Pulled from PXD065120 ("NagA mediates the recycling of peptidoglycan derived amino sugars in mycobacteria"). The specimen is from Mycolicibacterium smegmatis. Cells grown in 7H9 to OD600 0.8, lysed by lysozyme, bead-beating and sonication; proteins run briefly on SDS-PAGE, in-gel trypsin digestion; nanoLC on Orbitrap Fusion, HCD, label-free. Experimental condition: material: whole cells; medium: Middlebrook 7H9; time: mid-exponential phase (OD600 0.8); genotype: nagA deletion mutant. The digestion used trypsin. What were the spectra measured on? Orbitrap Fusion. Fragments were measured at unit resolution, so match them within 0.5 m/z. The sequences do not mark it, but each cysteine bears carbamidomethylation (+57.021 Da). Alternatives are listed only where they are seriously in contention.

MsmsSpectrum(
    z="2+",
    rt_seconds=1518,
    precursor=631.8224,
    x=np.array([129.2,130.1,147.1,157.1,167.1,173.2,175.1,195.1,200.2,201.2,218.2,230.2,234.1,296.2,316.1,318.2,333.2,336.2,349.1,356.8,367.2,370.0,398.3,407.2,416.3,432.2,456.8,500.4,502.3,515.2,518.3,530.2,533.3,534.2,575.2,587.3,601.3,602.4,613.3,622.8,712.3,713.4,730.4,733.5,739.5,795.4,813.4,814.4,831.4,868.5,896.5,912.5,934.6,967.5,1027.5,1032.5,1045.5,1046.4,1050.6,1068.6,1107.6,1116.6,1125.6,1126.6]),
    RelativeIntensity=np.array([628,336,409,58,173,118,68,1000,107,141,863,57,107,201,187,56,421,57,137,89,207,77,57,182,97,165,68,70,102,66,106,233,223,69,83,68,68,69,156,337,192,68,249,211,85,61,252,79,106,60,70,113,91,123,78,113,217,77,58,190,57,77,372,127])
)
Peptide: HGTAYTVTVDAK
Confidence: confident
Modified residues: none; Calculated monoisotopic mass: 1261.6303 Da; Bonds covered: 10 of 11; Protein: Riboflavin biosynthesis protein RibBA (ribAB, I7GAE8); Location: 82-93
Assignments: b2 195.1 | y2 218.2 | y1-H2O 129.2 | y3 333.2 | y1 147.1 | y11 1125.6 | p-H2O++ 622.8 | b8-H2O 813.4 | b7 730.4 | b5 530.2 | y5 533.3 | b10 1045.5 | y7 733.5 | b4 367.2 | b3 296.2 | b7-H2O 712.3 | y10 1068.6 | y3-NH3 or b6++ 316.1 | a2 167.1 | y4 432.2 | b6-H2O 613.3 | y2-NH3 201.2 | b4-H2O 349.1 | y11 13C 1126.6 | y9 967.5 | b9-H2O 912.5 | y2-H2O 200.2 | b8 831.4 | a5 502.3 | b8++ 416.3 | b8-H2O 13C 814.4 | b10-H2O 1027.5 | b10 13C 1046.4 | b11 1116.6 | y8 896.5 | y5 13C 534.2 | b7-H2O 13C 713.4 | y5-H2O 515.2 | y10-H2O 1050.6 | y11-H2O 1107.6